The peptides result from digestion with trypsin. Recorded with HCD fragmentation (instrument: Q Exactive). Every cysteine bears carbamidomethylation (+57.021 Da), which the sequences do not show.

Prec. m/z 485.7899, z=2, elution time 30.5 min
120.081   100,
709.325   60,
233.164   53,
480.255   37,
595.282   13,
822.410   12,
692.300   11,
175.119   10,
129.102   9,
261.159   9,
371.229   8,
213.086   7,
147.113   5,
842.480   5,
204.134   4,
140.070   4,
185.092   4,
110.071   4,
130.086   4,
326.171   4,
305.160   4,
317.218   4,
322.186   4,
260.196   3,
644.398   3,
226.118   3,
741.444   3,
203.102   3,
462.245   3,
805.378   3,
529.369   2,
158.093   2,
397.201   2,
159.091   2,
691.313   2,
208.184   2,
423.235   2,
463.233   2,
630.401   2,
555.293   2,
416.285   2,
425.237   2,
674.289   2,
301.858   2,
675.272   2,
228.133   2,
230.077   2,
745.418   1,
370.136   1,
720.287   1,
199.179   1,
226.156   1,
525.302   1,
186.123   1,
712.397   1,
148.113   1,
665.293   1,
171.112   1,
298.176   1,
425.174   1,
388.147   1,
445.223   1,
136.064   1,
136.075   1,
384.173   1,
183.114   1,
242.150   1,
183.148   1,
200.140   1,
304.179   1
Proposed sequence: KPDIAWLK
Est. probability: 0.90
Alternative assignments: none found
PTMs: none; Explained intensity: 8%; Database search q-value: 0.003; Neutral mass: 969.565 Da
Peaks accounted for: 129.102 is y1-H2O | 130.086 is y1-NH3 | 147.113 is y1 | 159.091 is Imm-W | 226.156 is b2 | 260.196 is y2 | 525.302 is b5 | 630.401 is y5 | 745.418 is y6 | 842.480 is y7